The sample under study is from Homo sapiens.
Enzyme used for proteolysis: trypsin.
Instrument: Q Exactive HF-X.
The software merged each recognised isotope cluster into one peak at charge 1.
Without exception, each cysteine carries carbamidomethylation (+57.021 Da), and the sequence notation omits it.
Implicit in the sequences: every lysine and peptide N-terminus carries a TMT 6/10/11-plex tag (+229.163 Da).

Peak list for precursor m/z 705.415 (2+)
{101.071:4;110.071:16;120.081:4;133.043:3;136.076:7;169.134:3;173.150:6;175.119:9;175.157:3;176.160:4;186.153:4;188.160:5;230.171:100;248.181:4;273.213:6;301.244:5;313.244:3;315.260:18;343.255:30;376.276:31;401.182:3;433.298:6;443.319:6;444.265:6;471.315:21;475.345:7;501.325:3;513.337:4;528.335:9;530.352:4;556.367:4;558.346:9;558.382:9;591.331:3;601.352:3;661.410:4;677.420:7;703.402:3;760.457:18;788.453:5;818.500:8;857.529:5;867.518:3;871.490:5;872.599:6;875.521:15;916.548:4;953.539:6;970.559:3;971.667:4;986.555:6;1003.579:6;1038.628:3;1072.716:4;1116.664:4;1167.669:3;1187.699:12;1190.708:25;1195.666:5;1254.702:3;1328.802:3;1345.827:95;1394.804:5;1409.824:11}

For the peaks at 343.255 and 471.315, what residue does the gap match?
Subtraction gives 128.060, which matches the residue mass of glutamine (Q) (128.059).

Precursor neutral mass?
By the relation M = (m/z − 1.00728) × 2, M is 1408.815 Da.

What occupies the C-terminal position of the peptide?
It is lysine (K).

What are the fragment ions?
y1 +K	376.276
y2 +V	475.345
b1 +L	343.255
b2 +Q	471.315
b3 +G	528.335
b5 +PY	788.453
y3-CH4SO	558.382
y5-CH4SO	818.500
y6-CH4SO	875.521
y7-CH4SO	1003.579
b6-CH4SO	871.490
b7-CH4SO	970.559
a1	315.260
a2	443.319
a5	760.457
precursor	1409.824
imm Q	101.071
imm Y	136.076
whole tag	230.171

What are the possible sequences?
LQGPYM[+15.9949]VK, secure